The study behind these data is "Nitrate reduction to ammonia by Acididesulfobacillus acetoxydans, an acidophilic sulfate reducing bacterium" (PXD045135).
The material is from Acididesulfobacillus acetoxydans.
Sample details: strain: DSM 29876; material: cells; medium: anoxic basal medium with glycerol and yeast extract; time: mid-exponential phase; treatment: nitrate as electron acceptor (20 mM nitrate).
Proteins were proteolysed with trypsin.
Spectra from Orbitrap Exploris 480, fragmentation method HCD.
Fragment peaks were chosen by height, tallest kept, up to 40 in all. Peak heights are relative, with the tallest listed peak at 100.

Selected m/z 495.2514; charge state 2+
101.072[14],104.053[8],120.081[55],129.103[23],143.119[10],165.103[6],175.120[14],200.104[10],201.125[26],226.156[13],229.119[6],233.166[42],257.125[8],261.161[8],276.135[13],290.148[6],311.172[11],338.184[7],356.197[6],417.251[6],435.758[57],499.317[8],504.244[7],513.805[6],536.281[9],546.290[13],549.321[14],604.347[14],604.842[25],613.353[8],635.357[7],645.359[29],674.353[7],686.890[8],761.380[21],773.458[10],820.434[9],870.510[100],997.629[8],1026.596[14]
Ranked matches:
1) DLSGLVDDR [90%]
Elemental formula: C40H68N12O17; Calculated mass: 988.4825 Da; Mass error: +5.8 ppm; Share of listed intensity explained: 13%; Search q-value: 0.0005; From protein: Dinitrogenase iron-molybdenum cofactor (DEACI_1025, A0A8S0WET8); Residues: 9-17; Neutral mass: 988.488 Da; Residues the ladder does not order: D1-L2, G4-L5, V6-D7
Identified fragments: y(1) at 175.120; a(2) at 201.125; b(2) at 229.119; y(2) at 290.148; y(4) at 504.244; y(6) at 674.353; y(7) at 761.380
Probable co-eluting peptide: LFQAGVPKVEIER, charge 3, m/z 495.96; its peaks: b(2) at 261.161; y(3) at 417.251; y(4) at 546.290; y(5) at 645.359; y(6) at 773.458; y(7) at 870.510; y(9) at 1026.596